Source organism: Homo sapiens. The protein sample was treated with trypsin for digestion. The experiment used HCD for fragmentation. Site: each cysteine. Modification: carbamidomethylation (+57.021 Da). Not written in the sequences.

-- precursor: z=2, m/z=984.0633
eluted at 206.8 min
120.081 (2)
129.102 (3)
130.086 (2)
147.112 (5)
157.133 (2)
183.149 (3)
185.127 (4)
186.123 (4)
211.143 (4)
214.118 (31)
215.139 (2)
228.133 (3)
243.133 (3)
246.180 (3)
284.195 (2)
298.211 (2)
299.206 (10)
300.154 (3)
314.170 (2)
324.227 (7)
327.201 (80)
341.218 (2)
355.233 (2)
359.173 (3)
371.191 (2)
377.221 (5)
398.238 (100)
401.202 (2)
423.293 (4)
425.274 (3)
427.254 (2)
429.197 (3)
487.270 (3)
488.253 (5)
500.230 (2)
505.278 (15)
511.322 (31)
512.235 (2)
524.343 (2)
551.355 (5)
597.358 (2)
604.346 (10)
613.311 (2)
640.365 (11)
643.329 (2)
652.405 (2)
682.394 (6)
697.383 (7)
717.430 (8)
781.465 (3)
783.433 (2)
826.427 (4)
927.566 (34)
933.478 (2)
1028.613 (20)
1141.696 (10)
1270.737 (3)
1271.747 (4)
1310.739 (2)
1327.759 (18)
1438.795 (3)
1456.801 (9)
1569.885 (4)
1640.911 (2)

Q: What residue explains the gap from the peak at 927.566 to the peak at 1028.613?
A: The spacing of 101.047 matches threonine (T), whose residue mass is 101.048.

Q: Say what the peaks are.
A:
147.112,y1
246.180,y2
377.221,y3
505.278,y4
604.346,y5
717.430,y6
927.566,y8
1028.613,y9
1141.696,y10
1270.737,y11
1327.759,y12
1456.801,y13
1569.885,y14
1640.911,y15
214.118,b2
327.201,b3
398.238,b4
511.322,b5
640.365,b6
697.383,b7
826.427,b8
129.102,y1-18
130.086,y1-17
487.270,y4-18
488.253,y4-17
1310.739,y12-17
1438.795,y13-18
186.123,a2
299.206,a3
157.133,int LA-28
183.149,int PI-28
185.127,int LA
211.143,int PI
215.139,int LT
228.133,int VQ
243.133,int LE
298.211,int LLA
300.154,int LEG
314.170,int ALE
324.227,int PIL
341.218,int LVQ
359.173,int VQM
371.191,int ALEG
401.202,int GELT
423.293,int PILV
425.274,int LTPI
427.254,int LALE
429.197,int LEGE
551.355,int PILVQ
682.394,int PILVQM
1271.747,y11+i

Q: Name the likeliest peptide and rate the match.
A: {"(carb)-GLLALEGELTPILVQMVK": "very strong, 99%"}

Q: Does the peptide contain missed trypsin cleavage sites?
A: Zero.

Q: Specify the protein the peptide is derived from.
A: Inositol hexakisphosphate and diphosphoinositol-pentakisphosphate kinase 1 (PPIP5K1, Q6PFW1), residues 592 to 609 (other genes whose proteins hold it: 1).

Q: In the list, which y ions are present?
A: y1, y2, y3, y4, y5, y6, y8, y9, y10, y11, y12, y13, y14 and y15.